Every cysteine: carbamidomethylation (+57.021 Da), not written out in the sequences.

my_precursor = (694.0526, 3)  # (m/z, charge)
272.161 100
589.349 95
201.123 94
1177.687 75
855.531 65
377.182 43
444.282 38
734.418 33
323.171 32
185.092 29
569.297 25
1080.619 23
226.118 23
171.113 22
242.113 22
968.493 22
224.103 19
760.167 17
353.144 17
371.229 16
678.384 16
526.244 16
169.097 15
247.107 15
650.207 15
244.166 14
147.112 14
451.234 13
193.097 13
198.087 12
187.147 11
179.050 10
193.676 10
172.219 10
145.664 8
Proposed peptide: SIAVQPSGYPPQPSVKPSIK
P(correct): 0.90
Mods: none | Elemental formula: C95H154N24O28 | Monoisotopic mass: 2079.1364 Da | Measured neutral mass: 2079.136 Da | Order taken from the database: S1-I2, Q5-Y9, P10-Q12, P13-K16, P17-I19
Peak annotations:
147.112 y1 +K
444.282 y4 +PSI
855.531 y8
1177.687 y11 +PPQ
589.349 y11++
201.123 b2 +SI
272.161 b3 +A
371.229 b4 +V
244.166 a3
171.113 int. AV
185.092 int. PS
224.103 int. PSG-H2O
226.118 int. QP
242.113 int. PSG
323.171 int. PPQ

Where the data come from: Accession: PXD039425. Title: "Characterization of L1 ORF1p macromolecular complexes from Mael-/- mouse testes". Organism: Mus musculus. Sample conditions: strain: C57BL/6; material: testis extract; genotype: Mael knockout; time: 3 months of age; treatment: anti-ORF1p immunoprecipitation; rnase treatment: RNase A, T1 and I. The proteins had been digested by trypsin. How were the spectra acquired? On Q Exactive, using HCD.